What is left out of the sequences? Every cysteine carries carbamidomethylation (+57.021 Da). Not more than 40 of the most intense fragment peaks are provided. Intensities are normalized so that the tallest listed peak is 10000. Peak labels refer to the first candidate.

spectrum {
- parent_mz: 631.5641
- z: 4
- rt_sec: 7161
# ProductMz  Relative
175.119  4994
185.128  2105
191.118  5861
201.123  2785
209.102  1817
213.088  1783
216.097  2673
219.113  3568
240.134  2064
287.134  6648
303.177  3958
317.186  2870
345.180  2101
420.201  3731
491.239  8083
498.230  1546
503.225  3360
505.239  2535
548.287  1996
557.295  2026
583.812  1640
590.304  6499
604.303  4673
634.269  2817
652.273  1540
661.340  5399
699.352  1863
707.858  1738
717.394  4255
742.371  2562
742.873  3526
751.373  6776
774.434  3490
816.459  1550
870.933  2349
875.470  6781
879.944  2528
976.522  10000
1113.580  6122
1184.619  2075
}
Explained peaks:
y(1) +R: 175.119
y(3) +MN: 420.201
y(4) +A: 491.239
y(5) +V: 590.304
y(6) +A: 661.340
y(7) +L: 774.434
y(8) +T: 875.470
y(9) +T: 976.522
y(10) +H: 1113.580
y(10)^2: 557.295
y(11) +A: 1184.619
y(13)^2 +TE: 707.858
y(14)^2 +S: 751.373
y(17)^2 +GSI: 879.944
b(2) +FA: 219.113
b(7): 652.273
y(10)-H2O^2: 548.287
y(11)-H2O^2: 583.812
y(13)-NH3^2: 699.352
y(14)-H2O^2: 742.371
y(17)-H2O^2: 870.933
b(7)-H2O: 634.269
a(2): 191.118
internal LA: 185.128
internal SL: 201.123
internal AH: 209.102
internal ASG: 216.097
internal ASGA: 287.134
y(14)-H2O^2 iso1: 742.873
Candidate peptides: {"FASGAMSLGSISTEAHTTLAVAMNR": "99%"}
Modified residues: none; Chemical formula: C106H175N31O36S2; Precursor mass error: +0.6 ppm; Share of listed intensity explained: 79%; Protein match: Glutamate synthase [NADPH] large chain (gltB, Q1LI91); Residues: 945-969; Neutral mass: 2522.227 Da; Order not fixed by the main ion series: F1-A2, S3-S7, G9-I11, T13-E14, M23-N24

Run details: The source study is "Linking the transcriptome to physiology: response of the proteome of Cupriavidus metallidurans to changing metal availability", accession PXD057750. The sample analysed here came from Cupriavidus metallidurans CH34. Recorded for this sample: medium: Tris-buffered mineral salt medium with sodium gluconate. Protease for the digest: trypsin. The spectra come from Orbitrap Exploris 480, and fragmentation was by HCD.